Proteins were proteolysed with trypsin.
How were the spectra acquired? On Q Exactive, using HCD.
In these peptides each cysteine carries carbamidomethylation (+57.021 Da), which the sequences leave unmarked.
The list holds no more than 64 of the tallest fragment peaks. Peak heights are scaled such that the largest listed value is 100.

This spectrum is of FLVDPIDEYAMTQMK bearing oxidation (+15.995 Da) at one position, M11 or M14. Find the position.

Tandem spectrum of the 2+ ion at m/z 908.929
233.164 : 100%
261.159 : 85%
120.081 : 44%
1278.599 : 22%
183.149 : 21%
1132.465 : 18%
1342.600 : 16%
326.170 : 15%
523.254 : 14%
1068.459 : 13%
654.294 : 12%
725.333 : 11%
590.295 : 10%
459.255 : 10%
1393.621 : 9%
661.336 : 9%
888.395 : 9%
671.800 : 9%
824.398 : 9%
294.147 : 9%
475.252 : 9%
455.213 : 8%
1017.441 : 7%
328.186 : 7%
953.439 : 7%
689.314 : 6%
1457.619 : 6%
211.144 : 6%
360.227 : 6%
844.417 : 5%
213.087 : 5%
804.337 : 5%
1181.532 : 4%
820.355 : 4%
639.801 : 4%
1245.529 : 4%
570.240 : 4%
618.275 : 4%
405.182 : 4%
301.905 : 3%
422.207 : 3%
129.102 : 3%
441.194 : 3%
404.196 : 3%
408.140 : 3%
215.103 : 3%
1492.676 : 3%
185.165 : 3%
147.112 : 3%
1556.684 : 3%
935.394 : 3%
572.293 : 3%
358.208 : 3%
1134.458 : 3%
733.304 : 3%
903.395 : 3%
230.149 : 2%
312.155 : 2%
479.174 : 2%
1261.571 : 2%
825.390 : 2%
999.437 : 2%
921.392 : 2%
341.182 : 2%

M14 is the site: FLVDPIDEYAMTQM[+15.9949]K. Localization to M14 is in line with y2 at 294.147, y3 at 422.207 and y4 at 523.254; localization to M11 is not.

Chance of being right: 99%
Fragment assignments:
* 233.164 = a2
* 261.159 = b2
* 120.081 = Imm-F
* 1278.599 = y11-64
* 183.149 = internal PI-28
* 1132.465 = y9
* 1342.600 = y11
* 326.170 = internal DPI
* 523.254 = y4
* 1068.459 = y9-64
* 654.294 = y5
* 725.333 = y6
* 590.295 = y5-64
* 459.255 = y4-64
* 1393.621 = y12-64
* 661.336 = y6-64
* 888.395 = y7
* 671.800 = y11^2
* 824.398 = y7-64
* 294.147 = y2
* 475.252 = b4
* 455.213 = internal PIDE
* 1017.441 = y8
* 328.186 = internal LVD
* 953.439 = y8-64
* 689.314 = internal PIDEYA
* 1457.619 = y12
* 211.144 = internal PI
* 360.227 = b3
* 213.087 = internal DP
* 639.801 = y11-64^2
* 1245.529 = y10
* 618.275 = internal PIDEY
* 405.182 = y3-17
* 422.207 = y3
* 129.102 = y1-18
* 441.194 = internal DPID
* 404.196 = y3-18
* 408.140 = internal DEY
* 215.103 = internal VD
* 147.112 = y1
* 1556.684 = y13
* 358.208 = y3-64
* 230.149 = y2-64
* 312.155 = internal VDP
* 479.174 = internal DEYA
* 999.437 = y8-18